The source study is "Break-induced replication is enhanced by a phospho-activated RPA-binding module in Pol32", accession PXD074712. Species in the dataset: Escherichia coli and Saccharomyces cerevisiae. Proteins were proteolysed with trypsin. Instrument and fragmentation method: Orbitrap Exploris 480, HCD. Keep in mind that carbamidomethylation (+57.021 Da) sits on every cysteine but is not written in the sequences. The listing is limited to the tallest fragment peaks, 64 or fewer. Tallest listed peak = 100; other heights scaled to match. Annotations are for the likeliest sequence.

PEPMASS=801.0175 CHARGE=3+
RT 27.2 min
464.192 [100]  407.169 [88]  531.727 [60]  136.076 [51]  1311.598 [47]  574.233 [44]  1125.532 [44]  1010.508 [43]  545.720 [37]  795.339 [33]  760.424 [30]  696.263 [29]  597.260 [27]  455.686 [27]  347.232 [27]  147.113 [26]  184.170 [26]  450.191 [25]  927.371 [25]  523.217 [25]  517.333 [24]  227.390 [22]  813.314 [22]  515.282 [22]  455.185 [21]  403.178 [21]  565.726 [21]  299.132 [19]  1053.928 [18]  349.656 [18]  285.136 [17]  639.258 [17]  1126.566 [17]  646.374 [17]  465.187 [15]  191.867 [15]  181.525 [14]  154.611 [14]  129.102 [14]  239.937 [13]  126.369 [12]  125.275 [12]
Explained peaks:
mz,ion
147.113,y1
347.232,y3
517.333,y5
646.374,y6
760.424,y7
1010.508,y9
1125.532,y10
1311.598,y12
403.178,b3
597.260,b5
299.132,b5(2+)
349.656,b6(2+)
407.169,b7(2+)
927.371,b8
464.192,b8(2+)
545.720,b9(2+)
574.233,b10(2+)
696.263,b12(2+)
129.102,y1-H2O
455.185,b8-H2O(2+)
455.686,b8-NH3(2+)
565.726,b10-NH3(2+)
795.339,parent-NH3(3+)
136.076,immonium Y
Likeliest peptide: RMDGHTDNYGEDSYNEGLSLK (99%)
PTMs: none; Calculated monoisotopic mass: 2400.0288 Da; Mass error: +0.8 ppm; Explained intensity: 69%; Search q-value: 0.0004; Protein's organism: Escherichia coli; Specificity: one end was not made by the enzyme